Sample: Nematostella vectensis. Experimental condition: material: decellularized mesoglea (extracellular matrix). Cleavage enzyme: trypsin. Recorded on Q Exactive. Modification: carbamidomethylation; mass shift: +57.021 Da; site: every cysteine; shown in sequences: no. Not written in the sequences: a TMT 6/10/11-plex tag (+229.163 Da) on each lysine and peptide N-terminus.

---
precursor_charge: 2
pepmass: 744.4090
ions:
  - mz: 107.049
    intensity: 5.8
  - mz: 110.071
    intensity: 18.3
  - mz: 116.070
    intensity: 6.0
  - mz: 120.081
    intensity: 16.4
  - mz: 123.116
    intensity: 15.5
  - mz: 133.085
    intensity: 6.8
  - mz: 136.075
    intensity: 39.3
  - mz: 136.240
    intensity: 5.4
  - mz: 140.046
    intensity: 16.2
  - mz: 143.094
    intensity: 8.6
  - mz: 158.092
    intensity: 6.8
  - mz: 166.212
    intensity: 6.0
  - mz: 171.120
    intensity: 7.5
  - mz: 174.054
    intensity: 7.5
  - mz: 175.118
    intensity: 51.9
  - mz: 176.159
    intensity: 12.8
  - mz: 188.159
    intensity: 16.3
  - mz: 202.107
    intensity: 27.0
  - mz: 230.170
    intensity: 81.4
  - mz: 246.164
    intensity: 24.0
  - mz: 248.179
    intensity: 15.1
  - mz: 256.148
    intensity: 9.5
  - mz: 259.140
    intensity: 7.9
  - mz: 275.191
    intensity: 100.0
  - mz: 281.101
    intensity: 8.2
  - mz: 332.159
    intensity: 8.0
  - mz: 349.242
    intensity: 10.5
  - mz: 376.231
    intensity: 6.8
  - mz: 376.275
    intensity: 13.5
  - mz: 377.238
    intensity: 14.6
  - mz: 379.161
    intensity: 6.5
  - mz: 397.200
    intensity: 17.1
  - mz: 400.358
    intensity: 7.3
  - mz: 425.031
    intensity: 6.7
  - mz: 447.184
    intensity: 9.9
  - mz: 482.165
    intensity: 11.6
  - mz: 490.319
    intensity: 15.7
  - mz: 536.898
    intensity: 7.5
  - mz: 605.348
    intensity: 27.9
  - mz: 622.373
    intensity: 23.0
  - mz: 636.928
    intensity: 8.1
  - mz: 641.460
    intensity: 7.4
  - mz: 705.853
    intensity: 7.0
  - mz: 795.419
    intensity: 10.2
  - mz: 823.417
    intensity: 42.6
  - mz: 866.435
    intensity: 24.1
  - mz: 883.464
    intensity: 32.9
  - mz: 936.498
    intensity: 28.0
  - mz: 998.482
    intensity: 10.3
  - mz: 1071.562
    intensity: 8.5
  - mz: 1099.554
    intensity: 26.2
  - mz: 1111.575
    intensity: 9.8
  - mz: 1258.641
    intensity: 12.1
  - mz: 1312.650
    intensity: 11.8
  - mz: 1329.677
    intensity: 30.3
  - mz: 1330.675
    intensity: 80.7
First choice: FLDW[Dioxidation]LYLTR 0.90
Share of listed intensity explained: 45% | Protein match: Kazal-like domain-containing protein (NEMVEDRAFT_v1g215469, A7SPL6) | Residues: 124-132 | Organism: Nematostella vectensis | Order taken from the database: L7-T8
Annotation: imm(F) = 120.081, imm(Y) = 136.075, y1-NH3 = 158.092, y1 = 175.118, whole tag = 230.170, y2-NH3 = 259.140, a1 = 349.242, b1 = 377.238, internal LDW[Dioxidation] = 447.184, b2 = 490.319, b3 = 605.348, a4 = 795.419, b4 = 823.417, y6-NH3 = 866.435, y6 = 883.464, b5 = 936.498, y7 = 998.482, a6 = 1071.562, b6 = 1099.554, y8 = 1111.575